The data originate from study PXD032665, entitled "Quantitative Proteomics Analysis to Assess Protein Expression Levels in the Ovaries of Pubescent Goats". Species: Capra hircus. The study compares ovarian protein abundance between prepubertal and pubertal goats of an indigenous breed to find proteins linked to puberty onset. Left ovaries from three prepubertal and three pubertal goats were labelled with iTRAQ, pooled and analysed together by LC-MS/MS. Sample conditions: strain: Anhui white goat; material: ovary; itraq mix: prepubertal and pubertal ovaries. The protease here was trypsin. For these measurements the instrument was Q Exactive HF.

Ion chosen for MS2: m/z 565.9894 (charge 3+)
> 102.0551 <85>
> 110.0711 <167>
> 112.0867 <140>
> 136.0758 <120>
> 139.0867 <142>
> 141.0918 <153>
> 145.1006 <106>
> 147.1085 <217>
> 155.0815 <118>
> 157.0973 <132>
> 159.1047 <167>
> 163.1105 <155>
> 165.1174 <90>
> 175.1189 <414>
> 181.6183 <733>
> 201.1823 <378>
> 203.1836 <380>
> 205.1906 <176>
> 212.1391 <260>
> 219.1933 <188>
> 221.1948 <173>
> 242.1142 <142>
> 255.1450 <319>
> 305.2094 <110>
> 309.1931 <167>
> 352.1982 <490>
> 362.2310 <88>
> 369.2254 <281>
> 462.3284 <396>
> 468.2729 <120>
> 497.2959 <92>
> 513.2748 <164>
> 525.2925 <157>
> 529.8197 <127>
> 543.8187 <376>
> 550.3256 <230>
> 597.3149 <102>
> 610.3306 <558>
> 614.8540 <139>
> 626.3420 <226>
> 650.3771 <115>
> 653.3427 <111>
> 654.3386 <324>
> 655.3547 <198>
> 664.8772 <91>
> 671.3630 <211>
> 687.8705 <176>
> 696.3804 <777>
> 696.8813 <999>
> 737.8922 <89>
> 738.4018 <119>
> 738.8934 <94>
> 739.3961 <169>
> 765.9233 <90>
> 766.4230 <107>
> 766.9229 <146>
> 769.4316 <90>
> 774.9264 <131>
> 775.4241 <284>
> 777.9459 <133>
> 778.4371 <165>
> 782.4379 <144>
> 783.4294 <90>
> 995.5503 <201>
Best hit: [+304.2054]-YE[+57.0215]K[+304.2054]PGSPPR
Confidence: probable, 90%
Next best: none
Formula: C62[13C]14H122N20[15N]2O21
Calculated mass: 1694.9565 Da
Intensity explained: 28%
Cleavages seen: 6 of 8
From protein: Fibronectin (FN1, A0A8C2PDG4)
Protein positions: 2067-2075
Taxon: Capra hircus
Peaks accounted for:
immonium R-NH3 112.0867
immonium Y 136.0758
y(1) 175.1189
int PGS 242.1142
y(2)-NH3 255.1450
whole tag 305.2094
y(3)-NH3 352.1982
y(3) 369.2254
b(1) 468.2729
y(5) 513.2748
b(3)++ 543.8187
y(6) 610.3306
y(8)++ 614.8540
a(2) 626.3420
b(2) 654.3386